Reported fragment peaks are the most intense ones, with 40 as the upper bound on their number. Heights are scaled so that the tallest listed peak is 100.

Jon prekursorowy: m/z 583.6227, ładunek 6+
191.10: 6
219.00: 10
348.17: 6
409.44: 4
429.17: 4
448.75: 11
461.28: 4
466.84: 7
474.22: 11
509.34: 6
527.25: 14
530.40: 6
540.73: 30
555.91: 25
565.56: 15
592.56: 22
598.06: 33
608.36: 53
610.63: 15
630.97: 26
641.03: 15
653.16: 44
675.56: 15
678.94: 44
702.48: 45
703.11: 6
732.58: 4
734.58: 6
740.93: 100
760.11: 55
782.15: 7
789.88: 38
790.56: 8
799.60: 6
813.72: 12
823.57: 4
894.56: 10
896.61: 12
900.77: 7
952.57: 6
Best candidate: AFELPKLPYAFDALEPHFDKETMEIHHDR
Confidence: 90%
Monoisotopic mass: 3495.6922 Da | Mass error: +0.1 ppm | Backbone bonds with an ion: 12 of 28 | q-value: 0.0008 | Protein: Superoxide dismutase [Mn/Fe] 1 (sodA, P0A0J1) | Position in protein: 2-30 | Protein's organism: Staphylococcus aureus | Neutral mass: 3495.693 Da | Order not fixed by the main ion series: A1-F2, P5-L7, P16-R29
Ion assignments: y18+++ 740.93, y17+++ 702.48, y16+++ 678.94, y19+++ 789.88, y14+++ 598.06, y15+++ 641.03, y20+++ 813.72, b8+ or y14++ 896.61, b8++ 448.75, b2+ 219.00, b7+ 799.60, a2+ 191.10, b3+ 348.17, b13++ 732.58, b4+ 461.28

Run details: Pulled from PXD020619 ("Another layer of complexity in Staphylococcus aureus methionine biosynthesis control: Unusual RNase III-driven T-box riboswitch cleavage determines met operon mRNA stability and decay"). Taxon: Staphylococcus aureus subsp. aureus str. Newman. Recorded for this sample: strain: Newman; material: cells; medium: chemically defined medium without methionine; treatment: methionine addition after methionine deprivation; dose: 10 mM methionine. Protease for the digest: trypsin. Fragment masses are of low resolution, good to about 0.5 m/z.